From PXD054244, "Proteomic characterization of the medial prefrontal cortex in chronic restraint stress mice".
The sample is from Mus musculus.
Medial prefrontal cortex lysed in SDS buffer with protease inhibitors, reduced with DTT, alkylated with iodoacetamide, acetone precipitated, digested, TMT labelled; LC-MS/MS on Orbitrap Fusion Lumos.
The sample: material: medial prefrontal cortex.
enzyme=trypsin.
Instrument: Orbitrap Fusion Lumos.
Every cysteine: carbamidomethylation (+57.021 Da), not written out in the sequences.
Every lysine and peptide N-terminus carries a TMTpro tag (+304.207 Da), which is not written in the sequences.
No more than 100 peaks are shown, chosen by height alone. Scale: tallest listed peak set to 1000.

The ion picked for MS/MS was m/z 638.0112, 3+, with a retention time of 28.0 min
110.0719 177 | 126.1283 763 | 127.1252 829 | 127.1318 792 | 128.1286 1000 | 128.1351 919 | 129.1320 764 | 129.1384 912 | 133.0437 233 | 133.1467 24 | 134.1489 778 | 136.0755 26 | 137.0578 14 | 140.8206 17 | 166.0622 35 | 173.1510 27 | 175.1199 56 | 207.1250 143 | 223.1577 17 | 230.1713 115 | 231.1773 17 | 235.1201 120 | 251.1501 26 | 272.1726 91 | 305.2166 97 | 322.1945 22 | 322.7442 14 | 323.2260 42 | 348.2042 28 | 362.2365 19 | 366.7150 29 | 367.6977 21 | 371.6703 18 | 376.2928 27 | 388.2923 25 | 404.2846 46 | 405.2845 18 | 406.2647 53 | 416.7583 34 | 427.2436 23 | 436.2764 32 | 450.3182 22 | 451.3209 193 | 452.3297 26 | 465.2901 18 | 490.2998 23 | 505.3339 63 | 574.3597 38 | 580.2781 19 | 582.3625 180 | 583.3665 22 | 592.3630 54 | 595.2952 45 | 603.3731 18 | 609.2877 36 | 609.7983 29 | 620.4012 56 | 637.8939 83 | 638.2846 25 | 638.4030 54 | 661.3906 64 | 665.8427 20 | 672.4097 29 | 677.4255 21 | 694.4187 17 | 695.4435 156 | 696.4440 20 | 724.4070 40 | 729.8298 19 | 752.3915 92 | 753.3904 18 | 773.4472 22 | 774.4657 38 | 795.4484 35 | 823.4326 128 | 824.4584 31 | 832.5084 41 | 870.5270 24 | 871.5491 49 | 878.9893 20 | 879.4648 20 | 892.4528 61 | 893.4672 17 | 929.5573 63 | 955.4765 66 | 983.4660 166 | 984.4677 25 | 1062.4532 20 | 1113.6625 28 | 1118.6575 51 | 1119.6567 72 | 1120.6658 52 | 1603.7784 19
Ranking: {"TVSCACPHLMK": "high, 99%"}
Mods: only the fixed ones; Elemental formula: C69[13C]14H140N18[15N]4O22S3; Bonds covered: 10 of 10; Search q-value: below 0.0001; Protein match: Prolow-density lipoprotein receptor-related protein 1 (Lrp1, Q91ZX7); Protein positions: 1561-1571
Identified fragments:
110.07  immonium H
126.13  reporter ion
127.13  reporter ion
127.13  reporter ion
128.13  reporter ion
128.14  reporter ion
129.13  reporter ion
129.14  reporter ion
133.04  immonium C(cam)
133.15  reporter ion
134.15  reporter ion
207.13  int PH-CO
223.16  int HL-CO
235.12  int PH
251.15  int HL
305.22  whole tag
348.20  int PHL
406.26  b1
416.76  y4 2+
451.32  y1
465.29  y5 2+
505.33  b2
574.36  b3-H2O
582.36  y2
583.37  y2 iso1
592.36  b3
609.29  b8 2+
665.84  b9 2+
695.44  y3
696.44  y3 iso1
752.39  b4
753.39  b4 iso1
823.43  b5
832.51  y4
929.56  y5
983.47  b6
984.47  b6 iso1